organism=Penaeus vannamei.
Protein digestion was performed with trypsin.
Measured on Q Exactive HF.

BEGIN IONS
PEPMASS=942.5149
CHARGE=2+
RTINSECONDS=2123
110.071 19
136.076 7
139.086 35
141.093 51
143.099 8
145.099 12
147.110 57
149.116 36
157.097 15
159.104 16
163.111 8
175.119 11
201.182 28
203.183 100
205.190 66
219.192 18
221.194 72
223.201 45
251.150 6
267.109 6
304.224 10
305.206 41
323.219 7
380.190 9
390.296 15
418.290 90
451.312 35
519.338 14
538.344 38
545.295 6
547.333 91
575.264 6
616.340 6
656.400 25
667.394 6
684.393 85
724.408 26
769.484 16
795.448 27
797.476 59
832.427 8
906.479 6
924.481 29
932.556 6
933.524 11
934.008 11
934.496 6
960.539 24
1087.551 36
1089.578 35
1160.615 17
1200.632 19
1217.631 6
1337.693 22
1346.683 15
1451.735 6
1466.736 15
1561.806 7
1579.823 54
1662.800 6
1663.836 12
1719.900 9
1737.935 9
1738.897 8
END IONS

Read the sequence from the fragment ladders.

With m/z 942.5149 and charge 2+, the precursor has a neutral mass of 1883.015 Da.

y series, reading in from the C-terminus, initial value water plus a proton (19.018):
y1 451.312: +432.294 = K(+304.21)
y2 538.344: +87.032 = S
y3 667.394: +129.050 = E
y4 724.408: +57.014 = G
y5 795.448: +71.040 = A
y6 924.481: +129.033 = E
y7 1087.551: +163.070 = Y
y8 1200.632: +113.081 = L/I
y9 1337.693: +137.061 = H
y10 1466.736: +129.043 = E
The gap from the last y ion to the whole peptide (MH+) is 417.29, which corresponds to L/I with the terminal +304.21

In the b series, reading runs from the N-terminus and begins at a proton (1.007):
b1 418.290: +417.283 = L/I with the terminal +304.21
b2 547.333: +129.043 = E
b3 684.393: +137.060 = H
b4 797.476: +113.083 = L/I
b5 960.539: +163.063 = Y
b6 1089.578: +129.039 = E
b7 1160.615: +71.037 = A
b8 1217.631: +57.016 = G
b9 1346.683: +129.052 = E
What is left from the last b ion to MH+ less water: 519.33 = a mass that would fit K(+304.21) + S

The matched peptide is (itraq8)-LEHLYEAGESK(itraq8), calculated mass 1883.025 Da. Telling L from I takes more than these masses.

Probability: 0.99
Peak identities: y1 +K(itraq8) = 451.312, y2 +S = 538.344, y3 +E = 667.394, y4 +G = 724.408, y5 +A = 795.448, y6 +E = 924.481, y7 +Y = 1087.551, y8 +L = 1200.632, y9 +H = 1337.693, y10 +E = 1466.736, b1 +(itraq8)-L = 418.290, b2 +E = 547.333, b3 +H = 684.393, b4 +L = 797.476, b5 +Y = 960.539, b6 +E = 1089.578, b6^2 = 545.295, b7 +A = 1160.615, b8 +G = 1217.631, b9 +E = 1346.683, y6-H2O = 906.479, a1 = 390.296, a2 = 519.338, a3 = 656.400, a4 = 769.484, precursor-NH3^2 = 934.008, HL internal = 251.150, EH internal = 267.109, EHL internal = 380.190, imm(H) = 110.071, imm(Y) = 136.076